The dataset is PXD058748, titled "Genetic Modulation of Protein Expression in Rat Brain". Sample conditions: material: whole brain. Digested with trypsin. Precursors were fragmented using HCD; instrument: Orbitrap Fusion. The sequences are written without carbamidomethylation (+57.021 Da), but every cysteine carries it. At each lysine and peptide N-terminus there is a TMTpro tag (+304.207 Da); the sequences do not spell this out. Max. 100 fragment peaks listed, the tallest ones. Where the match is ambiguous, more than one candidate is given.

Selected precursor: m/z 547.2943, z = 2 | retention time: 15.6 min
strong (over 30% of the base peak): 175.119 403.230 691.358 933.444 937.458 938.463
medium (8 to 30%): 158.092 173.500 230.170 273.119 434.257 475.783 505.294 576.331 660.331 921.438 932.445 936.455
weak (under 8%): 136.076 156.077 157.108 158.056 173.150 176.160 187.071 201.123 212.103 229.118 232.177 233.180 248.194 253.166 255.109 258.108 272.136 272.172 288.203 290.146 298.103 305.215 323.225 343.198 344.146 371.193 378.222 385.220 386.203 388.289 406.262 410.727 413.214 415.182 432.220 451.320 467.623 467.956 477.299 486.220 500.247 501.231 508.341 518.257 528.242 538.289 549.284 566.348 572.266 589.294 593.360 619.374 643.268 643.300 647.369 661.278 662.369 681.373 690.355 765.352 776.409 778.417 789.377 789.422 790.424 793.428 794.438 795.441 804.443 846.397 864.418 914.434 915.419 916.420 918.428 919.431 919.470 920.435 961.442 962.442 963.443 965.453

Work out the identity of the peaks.
ion	m/z
y1+	175.119
y2+	290.146
y3+	403.230
y4+	518.257
y5+	589.294
y6+	660.331
b1+	434.257
b2+	505.294
b3+	576.331
b4+	691.358
b5+	804.443
b6+	919.470
y1-H2O+	157.108
y1-NH3+	158.092
y2-H2O+	272.136
y2-NH3+	273.119
y3-H2O+	385.220
y3-NH3+	386.203
y4-H2O+	500.247
y4-NH3+	501.231
y5-NH3+	572.266
y6-NH3+	643.300
a1+	406.262
a2+	477.299
parent-H2O++	538.289
AD internal	187.071
DL-CO internal	201.123
DL internal	229.118
AAD internal	258.108
DLD internal	344.146
AADL internal	371.193
ADLD internal	415.182
tag ion	305.215

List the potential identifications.
EAADLDR
Estimated probability: 0.99

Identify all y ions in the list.
y1, y2, y3, y4, y5 and y6.

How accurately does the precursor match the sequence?
Since the calculated m/z is 547.2941, the error works out to +0.4 ppm.

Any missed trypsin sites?
Count: 0.